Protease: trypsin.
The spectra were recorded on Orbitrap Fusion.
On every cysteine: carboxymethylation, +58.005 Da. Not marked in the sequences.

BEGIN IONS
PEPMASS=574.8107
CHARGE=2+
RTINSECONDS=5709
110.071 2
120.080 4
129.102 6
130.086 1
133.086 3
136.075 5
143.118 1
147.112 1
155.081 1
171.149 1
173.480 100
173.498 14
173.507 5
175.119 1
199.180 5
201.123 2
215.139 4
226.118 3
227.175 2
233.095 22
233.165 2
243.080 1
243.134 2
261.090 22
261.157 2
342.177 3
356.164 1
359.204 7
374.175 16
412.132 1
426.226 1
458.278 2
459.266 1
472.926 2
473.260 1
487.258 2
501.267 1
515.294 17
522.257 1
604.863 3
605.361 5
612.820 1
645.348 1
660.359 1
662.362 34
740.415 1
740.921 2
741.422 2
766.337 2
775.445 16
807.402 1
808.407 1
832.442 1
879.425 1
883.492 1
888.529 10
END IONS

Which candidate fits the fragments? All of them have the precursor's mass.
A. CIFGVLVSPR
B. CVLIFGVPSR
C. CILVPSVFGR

Best fit: B
b and y ions matched to peaks: 3 for A, 9 for B and 3 for C.

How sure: 99%
Annotation:
immonium F: 120.08
y1+: 175.12
int. LI-CO: 199.18
int. LI: 227.18
a2+: 233.10
int. IF-CO: 233.17
b2-H2O+: 243.08
b2+: 261.09
int. IF: 261.16
y3-NH3+: 342.18
b3-H2O+: 356.16
y3+: 359.20
b3+: 374.18
a4+: 459.27
b4+: 487.26
y5+: 515.29
y6+: 662.36
y7+: 775.45
y8+: 888.53